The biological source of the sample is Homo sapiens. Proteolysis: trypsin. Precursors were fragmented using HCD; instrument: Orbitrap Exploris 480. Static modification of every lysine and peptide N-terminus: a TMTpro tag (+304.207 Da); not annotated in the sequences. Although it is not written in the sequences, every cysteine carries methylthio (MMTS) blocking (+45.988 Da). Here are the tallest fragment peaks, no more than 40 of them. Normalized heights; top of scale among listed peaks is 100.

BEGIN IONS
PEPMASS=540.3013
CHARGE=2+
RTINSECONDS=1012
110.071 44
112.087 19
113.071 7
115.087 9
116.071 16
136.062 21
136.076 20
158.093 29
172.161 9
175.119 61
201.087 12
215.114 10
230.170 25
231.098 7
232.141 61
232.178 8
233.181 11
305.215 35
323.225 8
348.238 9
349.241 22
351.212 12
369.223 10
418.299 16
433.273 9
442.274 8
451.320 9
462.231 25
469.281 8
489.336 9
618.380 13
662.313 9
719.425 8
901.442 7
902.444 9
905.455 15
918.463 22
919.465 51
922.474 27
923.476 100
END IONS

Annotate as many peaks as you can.
immonium R-NH3 at 112.087, y1-NH3 at 158.093, y1 at 175.119, y2-NH3 at 215.114, y2 at 232.141, cleaved tag at 305.215, b1 at 418.299, y4 at 462.231, b2 at 489.336, b3 at 618.380, y6 at 662.313, b4 at 719.425

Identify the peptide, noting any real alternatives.
LAETEGR (very strong, 99%)

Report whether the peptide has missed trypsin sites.
Missed cleavages: none.

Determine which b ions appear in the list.
b1, b2, b3 and b4.